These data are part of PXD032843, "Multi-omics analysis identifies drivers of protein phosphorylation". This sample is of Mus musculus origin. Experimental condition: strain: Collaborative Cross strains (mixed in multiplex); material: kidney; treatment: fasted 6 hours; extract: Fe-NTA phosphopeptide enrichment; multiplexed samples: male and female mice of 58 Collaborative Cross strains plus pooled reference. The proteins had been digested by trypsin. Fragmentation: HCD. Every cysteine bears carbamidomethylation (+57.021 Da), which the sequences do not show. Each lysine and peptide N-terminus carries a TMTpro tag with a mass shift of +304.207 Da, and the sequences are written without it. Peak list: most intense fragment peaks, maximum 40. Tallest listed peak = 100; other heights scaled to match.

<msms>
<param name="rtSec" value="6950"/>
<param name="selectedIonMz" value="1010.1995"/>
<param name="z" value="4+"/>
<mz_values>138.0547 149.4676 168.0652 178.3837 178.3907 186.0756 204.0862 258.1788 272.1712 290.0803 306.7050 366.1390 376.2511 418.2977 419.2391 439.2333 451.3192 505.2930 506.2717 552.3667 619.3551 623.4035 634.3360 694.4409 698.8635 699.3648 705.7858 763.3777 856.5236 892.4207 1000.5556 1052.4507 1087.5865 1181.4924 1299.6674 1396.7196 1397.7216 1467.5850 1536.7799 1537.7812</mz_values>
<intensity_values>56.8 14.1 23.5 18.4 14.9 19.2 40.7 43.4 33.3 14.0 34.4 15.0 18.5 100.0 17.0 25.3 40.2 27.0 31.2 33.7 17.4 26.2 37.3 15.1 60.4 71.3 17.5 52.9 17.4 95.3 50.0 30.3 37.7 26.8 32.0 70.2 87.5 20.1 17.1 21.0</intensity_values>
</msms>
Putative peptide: AEEEECENDGVGGSLLCSYGT[Phospho]PPDSPGNLLSFPR
Match probability: 50%
Lower-ranked matches: AEEEECENDGVGGS[Phospho]LLCSYGTPPDSPGNLLSFPR (prob. 25%); AEEEECENDGVGGSLLCS[Phospho]YGTPPDSPGNLLSFPR (prob. 15%); AEEEECENDGVGGSLLCSY[Phospho]GTPPDSPGNLLSFPR (prob. 5%)
The doubt is over which residue is modified.
Measured neutral mass: 4036.769 Da
Peak identities, assuming the first:
892.4207 b5
1397.7216 y13 isotope
699.3648 y13²⁺ isotope
1396.7196 y13
698.8635 y13²⁺
763.3777 b4
1000.5556 y9
1087.5865 y10
634.3360 b3
272.1712 y2
1299.6674 y12
506.2717 y4
1052.4507 b6
505.2930 b2
1181.4924 b7
1537.7812 y15-H3PO4 isotope
1467.5850 b10
376.2511 b1
619.3551 y5
1536.7799 y15-H3PO4
419.2391 y3
290.0803 internal-EC